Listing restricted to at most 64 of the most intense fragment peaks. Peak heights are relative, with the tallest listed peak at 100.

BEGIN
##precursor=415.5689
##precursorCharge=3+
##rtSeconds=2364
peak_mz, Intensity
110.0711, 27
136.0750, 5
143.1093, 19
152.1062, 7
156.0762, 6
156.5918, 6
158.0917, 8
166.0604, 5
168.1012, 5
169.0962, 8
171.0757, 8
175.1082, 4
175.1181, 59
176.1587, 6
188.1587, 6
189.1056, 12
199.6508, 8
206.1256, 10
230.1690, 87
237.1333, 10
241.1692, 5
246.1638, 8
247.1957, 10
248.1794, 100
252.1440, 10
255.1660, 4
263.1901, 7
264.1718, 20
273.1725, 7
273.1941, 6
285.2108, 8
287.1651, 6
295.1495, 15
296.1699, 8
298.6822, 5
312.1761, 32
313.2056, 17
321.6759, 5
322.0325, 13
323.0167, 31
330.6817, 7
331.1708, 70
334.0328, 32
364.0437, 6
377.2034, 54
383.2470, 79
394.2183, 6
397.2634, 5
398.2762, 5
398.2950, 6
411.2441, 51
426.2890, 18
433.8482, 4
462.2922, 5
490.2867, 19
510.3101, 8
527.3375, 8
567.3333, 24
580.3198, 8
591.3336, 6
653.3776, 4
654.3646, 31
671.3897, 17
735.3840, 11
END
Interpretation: (+229.16)-M(+15.99)LTSGVVHR - very strong, 99%
PTMs: a TMT 6/10/11-plex tag on the N-terminus and oxidation on M1; Formula: C50[13C]4H94N15[15N]O15S; Calculated mass: 1243.6910 Da; Precursor mass error: -4.9 ppm; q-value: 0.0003; Precursor neutral mass: 1243.685 Da
Interpreted peaks:
mz,ion
175.12,y1
312.18,y2
156.59,y2 2+
411.24,y3
206.13,y3 2+
510.31,y4
567.33,y5
654.36,y6
377.20,b1
490.29,b2
591.33,b3
735.38,b5
158.09,y1-NH3
295.15,y2-NH3
394.22,y3-NH3
426.29,b2-CH4SO
527.34,b3-CH4SO
671.39,b5-CH4SO
462.29,a2
110.07,Imm-H
230.17,cleaved tag

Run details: Organism of origin: Mus musculus. Experimental condition: material: CD4+ T cell blasts; extract: streptavidin affinity purification; mixed: p110δ-AviTag vs control pull-down, unstimulated vs TCR-stimulated. Proteins were cut into peptides with trypsin. Fragment spectra were generated by HCD and measured on Q Exactive Plus.